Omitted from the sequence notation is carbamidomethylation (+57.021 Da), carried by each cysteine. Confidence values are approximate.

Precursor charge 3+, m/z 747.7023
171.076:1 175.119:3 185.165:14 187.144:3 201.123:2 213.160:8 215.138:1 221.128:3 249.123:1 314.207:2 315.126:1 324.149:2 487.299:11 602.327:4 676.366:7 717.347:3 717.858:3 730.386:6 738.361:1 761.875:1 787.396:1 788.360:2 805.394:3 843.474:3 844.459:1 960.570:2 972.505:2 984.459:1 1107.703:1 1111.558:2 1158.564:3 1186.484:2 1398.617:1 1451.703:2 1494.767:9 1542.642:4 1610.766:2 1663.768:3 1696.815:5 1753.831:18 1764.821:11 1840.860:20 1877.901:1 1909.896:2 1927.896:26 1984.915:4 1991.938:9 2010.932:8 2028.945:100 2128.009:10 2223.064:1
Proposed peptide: unidentified

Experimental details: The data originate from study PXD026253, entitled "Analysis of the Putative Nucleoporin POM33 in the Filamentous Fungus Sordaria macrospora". The sample analysed here came from Sordaria macrospora. Sample details: material: mycelium; medium: biomalt maize medium (BMM), liquid; time: 3 days growth; extract: anti-TagRFP-T pulldown, in-gel tryptic digest. Peptides were generated by digestion with trypsin. Run on Q Exactive HF. Fragments with a clear isotope pattern were recalculated as singly charged ions.